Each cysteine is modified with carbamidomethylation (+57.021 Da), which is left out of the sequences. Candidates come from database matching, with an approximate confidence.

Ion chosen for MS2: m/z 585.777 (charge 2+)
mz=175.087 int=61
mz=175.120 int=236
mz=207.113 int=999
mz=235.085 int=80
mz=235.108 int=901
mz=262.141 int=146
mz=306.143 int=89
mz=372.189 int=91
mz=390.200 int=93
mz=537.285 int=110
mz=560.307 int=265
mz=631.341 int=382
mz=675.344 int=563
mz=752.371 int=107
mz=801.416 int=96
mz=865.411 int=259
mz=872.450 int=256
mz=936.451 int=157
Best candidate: YAASM[+15.9949]AGLQDK (prob. 0.99)
Modified residues: oxidation on M5; Explained intensity: 76%; Bond coverage: 6 of 10; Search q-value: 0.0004
Assigned peaks: 207.113 -> a2, 235.108 -> b2, 262.141 -> y2, 306.143 -> b3, 372.189 -> y3-H2O, 390.200 -> y3, 560.307 -> y5, 631.341 -> y6, 801.416 -> y8-CH4SO, 865.411 -> y8, 872.450 -> y9-CH4SO, 936.451 -> y9

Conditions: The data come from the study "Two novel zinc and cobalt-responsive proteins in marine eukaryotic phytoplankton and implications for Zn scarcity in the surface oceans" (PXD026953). Recorded for this sample: organism: Thalassiosira pseudonana; strain: CCMP1335; material: whole cells; treatment: cobalt added (no zinc); time: log phase; medium: EDTA-buffered trace metal seawater medium. The proteins were cleaved with trypsin. Data acquired on Q Exactive.